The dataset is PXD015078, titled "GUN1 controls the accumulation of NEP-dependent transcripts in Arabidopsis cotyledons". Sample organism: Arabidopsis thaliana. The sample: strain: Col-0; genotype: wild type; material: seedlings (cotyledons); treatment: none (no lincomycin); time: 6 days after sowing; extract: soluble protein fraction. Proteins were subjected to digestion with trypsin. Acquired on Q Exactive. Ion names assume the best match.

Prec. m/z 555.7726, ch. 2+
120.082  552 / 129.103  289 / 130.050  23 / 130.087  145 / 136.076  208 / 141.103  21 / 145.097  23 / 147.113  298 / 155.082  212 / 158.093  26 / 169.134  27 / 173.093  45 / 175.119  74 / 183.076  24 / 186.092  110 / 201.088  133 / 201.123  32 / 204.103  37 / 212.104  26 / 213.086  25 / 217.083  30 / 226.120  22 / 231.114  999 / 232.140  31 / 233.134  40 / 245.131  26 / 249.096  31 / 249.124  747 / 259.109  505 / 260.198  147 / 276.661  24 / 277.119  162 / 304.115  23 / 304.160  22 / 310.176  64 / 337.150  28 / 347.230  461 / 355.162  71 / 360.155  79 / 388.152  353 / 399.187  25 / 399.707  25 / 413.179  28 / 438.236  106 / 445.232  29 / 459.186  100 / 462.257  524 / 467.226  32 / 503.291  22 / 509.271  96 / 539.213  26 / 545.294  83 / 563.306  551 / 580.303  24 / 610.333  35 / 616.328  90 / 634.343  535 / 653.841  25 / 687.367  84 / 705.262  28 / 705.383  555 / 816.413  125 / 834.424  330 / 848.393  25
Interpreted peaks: y1 +K (147.113), y2 +L (260.198), y3 +S (347.230), y4 +N[Deamidated] (462.257), y5 +T (563.306), y6 +A (634.343), y7 +A (705.383), y8 +E (834.424), b2 +EF (277.119), y1-H2O (129.103), y1-NH3 (130.087), y4-NH3 (445.232), y5-H2O (545.294), y6-H2O (616.328), y7-H2O (687.367), y8-H2O (816.413), b2-H2O (259.109), b3-H2O (388.152), b4-H2O (459.186), a2 (249.124), int AT-CO (145.097), int AT-H2O (155.082), int AT (173.093), int EA-H2O (183.076), int EA (201.088), int SL (201.123), int TN[Deamidated] (217.083), int TN[Deamidated]S (304.115), immonium F (120.082)
Best candidate: EFEAATN[Deamidated]SLK - high
Formula: C48H75N11O19
Explained intensity: 74%
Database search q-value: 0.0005
Precursor neutral mass: 1109.531 Da